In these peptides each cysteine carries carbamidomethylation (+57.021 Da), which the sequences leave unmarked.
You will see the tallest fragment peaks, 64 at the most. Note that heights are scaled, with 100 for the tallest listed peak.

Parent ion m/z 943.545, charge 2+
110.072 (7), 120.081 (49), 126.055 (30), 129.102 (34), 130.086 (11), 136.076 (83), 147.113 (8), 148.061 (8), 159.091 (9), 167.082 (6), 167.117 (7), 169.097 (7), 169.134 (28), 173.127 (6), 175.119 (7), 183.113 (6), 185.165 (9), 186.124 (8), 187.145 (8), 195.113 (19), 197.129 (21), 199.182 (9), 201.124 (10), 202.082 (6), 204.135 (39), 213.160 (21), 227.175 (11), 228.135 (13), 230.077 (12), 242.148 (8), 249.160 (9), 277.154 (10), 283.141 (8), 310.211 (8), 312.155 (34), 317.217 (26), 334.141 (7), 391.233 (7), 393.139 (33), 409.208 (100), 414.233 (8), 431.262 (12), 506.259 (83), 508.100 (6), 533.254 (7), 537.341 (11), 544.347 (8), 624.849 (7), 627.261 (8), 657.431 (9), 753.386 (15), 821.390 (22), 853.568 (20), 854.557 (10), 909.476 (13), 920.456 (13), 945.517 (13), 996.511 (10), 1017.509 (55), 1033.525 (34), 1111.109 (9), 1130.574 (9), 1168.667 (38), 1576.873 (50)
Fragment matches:
y(1)-H2O	129.10
y(1)-NH3	130.09
y(1)	147.11
a(2)	185.17
y(2)-H2O	186.12
y(2)	204.14
b(2)	213.16
b(3)	310.21
int. PVD	312.16
y(3)	317.22
int. VPPP	391.23
int. PPVD	409.21
y(4)-NH3	414.23
y(4)	431.26
int. PPPVD	506.26
int. PVILN	537.34
y(5)	544.35
y(6)	657.43
y(8)	853.57
b(10)	1033.53
b(11)	1130.57
y(11)	1168.67
y(15)	1576.87
Putative peptide: IVPPPVDPSMPVILNIGK - confident
Chemical formula: C88H148N20O23S | Monoisotopic mass: 1885.0747 Da | Share of listed intensity explained: 48% | Cleavages seen: 11 of 17 | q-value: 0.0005 | Protein: ATP-dependent RNA helicase A (Dhx9, O70133) | Residues: 299-316 | Protein's organism: Mus musculus | Termini: one end was not made by the enzyme

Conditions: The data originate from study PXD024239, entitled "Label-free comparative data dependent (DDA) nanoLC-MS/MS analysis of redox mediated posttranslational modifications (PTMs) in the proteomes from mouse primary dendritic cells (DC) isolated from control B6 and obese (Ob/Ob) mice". Derived from Mus musculus. Proteins were cut into peptides with trypsin. Instrument: Q Exactive HF.